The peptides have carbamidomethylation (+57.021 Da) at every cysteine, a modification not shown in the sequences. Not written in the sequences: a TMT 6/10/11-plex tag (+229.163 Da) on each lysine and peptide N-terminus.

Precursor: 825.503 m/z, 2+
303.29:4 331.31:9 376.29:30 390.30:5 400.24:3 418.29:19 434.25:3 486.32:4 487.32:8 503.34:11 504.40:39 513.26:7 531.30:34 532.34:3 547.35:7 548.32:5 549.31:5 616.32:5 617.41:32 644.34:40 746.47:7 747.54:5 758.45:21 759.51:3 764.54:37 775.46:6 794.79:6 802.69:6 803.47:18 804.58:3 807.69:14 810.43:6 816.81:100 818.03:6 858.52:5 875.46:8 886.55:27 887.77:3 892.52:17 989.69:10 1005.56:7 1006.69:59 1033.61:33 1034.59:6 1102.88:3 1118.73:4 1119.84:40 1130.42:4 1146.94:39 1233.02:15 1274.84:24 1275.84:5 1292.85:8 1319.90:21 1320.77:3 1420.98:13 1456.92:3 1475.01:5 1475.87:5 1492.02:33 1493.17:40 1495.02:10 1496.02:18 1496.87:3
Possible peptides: {"TSLLNQFIQK": "firm"}
Matched intensity: 76% | Bond coverage: 9 of 9 | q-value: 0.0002 | From protein: Ras-related protein Rab-7A (PAPYR_280, A0ABQ8UVA7) | Position in protein: 67-76 | Organism: Paratrimastix pyriformis | Residues whose order the peaks leave open: none
Annotated peaks:
303.29 → a(1)
331.31 → b(1)
376.29 → y(1)
390.30 → a(2)
400.24 → b(2)-H2O
418.29 → b(2)
486.32 → y(2)-H2O
487.32 → y(2)-NH3
503.34 → a(3)
504.40 → y(2)
513.26 → b(3)-H2O
531.30 → b(3)
532.34 → b(3) isotope
616.32 → a(4)
617.41 → y(3)
644.34 → b(4)
746.47 → y(4)-H2O
758.45 → b(5)
759.51 → b(5) isotope
764.54 → y(4)
816.81 → precursor-H2O^2
858.52 → a(6)
875.46 → y(5)-NH3
886.55 → b(6)
892.52 → y(5)
989.69 → y(6)-NH3
1005.56 → a(7)
1006.69 → y(6)
1033.61 → b(7)
1034.59 → b(7) isotope
1118.73 → a(8)
1119.84 → y(7)
1146.94 → b(8)
1233.02 → y(8)
1274.84 → b(9)
1275.84 → b(9) isotope
1319.90 → y(9)
1320.77 → y(9) isotope

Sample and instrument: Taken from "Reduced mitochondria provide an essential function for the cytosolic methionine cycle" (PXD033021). The sample derives from Paratrimastix pyriformis. Proteins were proteolysed with trypsin. Acquired on Orbitrap Fusion with CID. Fragment masses are of low resolution, good to about 0.5 m/z.